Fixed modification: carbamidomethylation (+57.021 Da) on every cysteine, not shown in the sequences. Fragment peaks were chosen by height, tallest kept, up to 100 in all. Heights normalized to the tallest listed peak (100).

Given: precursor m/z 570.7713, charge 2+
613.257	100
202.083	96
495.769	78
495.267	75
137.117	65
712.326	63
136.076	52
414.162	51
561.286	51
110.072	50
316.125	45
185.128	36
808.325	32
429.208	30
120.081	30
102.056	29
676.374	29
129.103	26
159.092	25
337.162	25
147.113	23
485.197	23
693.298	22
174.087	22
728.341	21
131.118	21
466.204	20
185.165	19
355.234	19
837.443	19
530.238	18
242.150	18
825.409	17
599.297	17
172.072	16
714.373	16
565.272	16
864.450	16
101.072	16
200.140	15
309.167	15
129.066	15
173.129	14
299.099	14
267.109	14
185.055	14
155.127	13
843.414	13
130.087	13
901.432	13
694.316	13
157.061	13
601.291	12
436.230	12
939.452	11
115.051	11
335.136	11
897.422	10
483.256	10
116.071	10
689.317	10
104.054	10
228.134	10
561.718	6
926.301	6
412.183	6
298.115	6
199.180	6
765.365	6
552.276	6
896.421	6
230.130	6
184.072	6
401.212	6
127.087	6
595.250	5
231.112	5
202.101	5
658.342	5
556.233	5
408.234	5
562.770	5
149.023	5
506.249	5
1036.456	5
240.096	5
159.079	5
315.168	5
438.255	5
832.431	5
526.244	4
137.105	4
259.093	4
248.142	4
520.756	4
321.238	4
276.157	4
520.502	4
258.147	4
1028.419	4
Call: NSNLVGAAHEE
Probability: 90%
Mods: none | Theoretical neutral mass: 1139.5207 Da | Precursor mass error: +6.4 ppm | Backbone bonds with an ion: 7 of 10 | Protein: Prelamin-A/C (LMNA, P02545) | Order taken from the database: N1-S2, H9-E11
Fragment ions:
414.162  y3
485.197  y4
556.233  y5
613.257  y6
712.326  y7
825.409  y8
939.452  y9
202.083  b2
316.125  b3
429.208  b4
259.093  y2-H2O
595.250  y6-H2O
694.316  y7-H2O
184.072  b2-H2O
185.055  b2-NH3
298.115  b3-H2O
299.099  b3-NH3
412.183  b4-NH3
174.087  a2
401.212  a4
228.134  int(VGA)
315.168  int(SNL)
337.162  int(GAAH)
102.056  immonium E
110.072  immonium H

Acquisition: In terms of species, the sample is from Homo sapiens. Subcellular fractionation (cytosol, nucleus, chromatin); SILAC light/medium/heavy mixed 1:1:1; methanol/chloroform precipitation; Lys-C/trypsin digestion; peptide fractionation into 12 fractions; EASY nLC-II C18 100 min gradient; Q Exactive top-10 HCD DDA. The sample: material: cultured cells; method: SILAC triplex (light, medium, heavy), Q Exactive HCD DDA; mixed cell types: embryonic stem cells, embryonic stem cell-derived MSC, bone marrow-derived MSC; extract: chromatin-bound protein fraction; fraction: 2. Ions fragmented via HCD.